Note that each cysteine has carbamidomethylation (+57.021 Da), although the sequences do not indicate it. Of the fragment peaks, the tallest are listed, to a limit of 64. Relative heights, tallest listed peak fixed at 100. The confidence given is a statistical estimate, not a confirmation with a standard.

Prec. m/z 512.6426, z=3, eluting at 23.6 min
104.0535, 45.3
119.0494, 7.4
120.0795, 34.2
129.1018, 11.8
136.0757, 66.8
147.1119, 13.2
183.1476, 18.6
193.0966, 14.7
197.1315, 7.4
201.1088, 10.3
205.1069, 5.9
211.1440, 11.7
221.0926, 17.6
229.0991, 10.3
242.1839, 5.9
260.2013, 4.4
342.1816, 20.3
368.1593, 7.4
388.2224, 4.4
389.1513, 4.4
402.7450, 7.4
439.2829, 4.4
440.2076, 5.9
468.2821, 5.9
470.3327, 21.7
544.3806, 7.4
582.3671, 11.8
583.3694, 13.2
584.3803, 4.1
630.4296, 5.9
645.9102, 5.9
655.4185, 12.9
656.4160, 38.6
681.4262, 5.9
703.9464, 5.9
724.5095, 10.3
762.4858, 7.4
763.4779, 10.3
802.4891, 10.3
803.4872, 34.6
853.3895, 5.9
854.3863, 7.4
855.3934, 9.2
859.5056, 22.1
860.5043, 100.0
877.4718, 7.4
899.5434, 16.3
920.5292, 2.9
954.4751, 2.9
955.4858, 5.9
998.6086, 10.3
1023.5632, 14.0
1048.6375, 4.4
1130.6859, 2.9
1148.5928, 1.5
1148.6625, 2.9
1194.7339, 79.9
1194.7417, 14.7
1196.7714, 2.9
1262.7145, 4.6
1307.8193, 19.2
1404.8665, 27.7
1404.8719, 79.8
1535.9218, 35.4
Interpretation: MPLPVVHAFGVLKK 0.98
PTMs: none
Elemental formula: C74H122N18O15S
Theoretical neutral mass: 1534.9058 Da
Error: +0.1 ppm
Bonds covered: 8 of 13
Neutral mass: 1534.906 Da
Order not shown by the fragments: P4-V5, A8-F9, G10-K13
Ions assigned:
104.0535, 45.3 [imm. M]
119.0494, 7.4 [unknown]
120.0795, 34.2 [imm. F]
129.1018, 11.8 [y1-H2O]
136.0757, 66.8 [unknown]
147.1119, 13.2 [y1]
183.1476, 18.6 [unknown]
193.0966, 14.7 [unknown]
197.1315, 7.4 [unknown]
201.1088, 10.3 [a2]
205.1069, 5.9 [unknown]
211.1440, 11.7 [unknown]
221.0926, 17.6 [unknown]
229.0991, 10.3 [b2]
242.1839, 5.9 [unknown]
260.2013, 4.4 [unknown]
342.1816, 20.3 [b3]
368.1593, 7.4 [unknown]
388.2224, 4.4 [unknown]
389.1513, 4.4 [unknown]
402.7450, 7.4 [unknown]
439.2829, 4.4 [unknown]
440.2076, 5.9 [unknown]
468.2821, 5.9 [unknown]
470.3327, 21.7 [y4-NH3]
544.3806, 7.4 [y5]
582.3671, 11.8 [unknown]
583.3694, 13.2 [unknown]
584.3803, 4.1 [unknown]
630.4296, 5.9 [unknown]
645.9102, 5.9 [unknown]
655.4185, 12.9 [unknown]
656.4160, 38.6 [unknown]
681.4262, 5.9 [unknown]
703.9464, 5.9 [unknown]
724.5095, 10.3 [unknown]
762.4858, 7.4 [y7]
763.4779, 10.3 [unknown]
802.4891, 10.3 [unknown]
803.4872, 34.6 [unknown]
853.3895, 5.9 [unknown]
854.3863, 7.4 [unknown]
855.3934, 9.2 [unknown]
859.5056, 22.1 [unknown]
860.5043, 100.0 [unknown]
877.4718, 7.4 [unknown]
899.5434, 16.3 [y8]
920.5292, 2.9 [unknown]
954.4751, 2.9 [unknown]
955.4858, 5.9 [unknown]
998.6086, 10.3 [y9]
1023.5632, 14.0 [unknown]
1048.6375, 4.4 [unknown]
1130.6859, 2.9 [unknown]
1148.5928, 1.5 [unknown]
1148.6625, 2.9 [unknown]
1194.7339, 79.9 [y11]
1194.7417, 14.7 [unknown]
1196.7714, 2.9 [unknown]
1262.7145, 4.6 [unknown]
1307.8193, 19.2 [y12]
1404.8665, 27.7 [unknown]
1404.8719, 79.8 [y13]
1535.9218, 35.4 [unknown]

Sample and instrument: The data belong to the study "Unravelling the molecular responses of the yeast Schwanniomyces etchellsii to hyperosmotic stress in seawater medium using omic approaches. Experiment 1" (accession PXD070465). The sample: organism: Schwanniomyces etchellsii; strain: CECT 11406; material: yeast cells. Peptides were produced with trypsin as the protease. Measurements were performed with TripleTOF 6600+ as the instrument.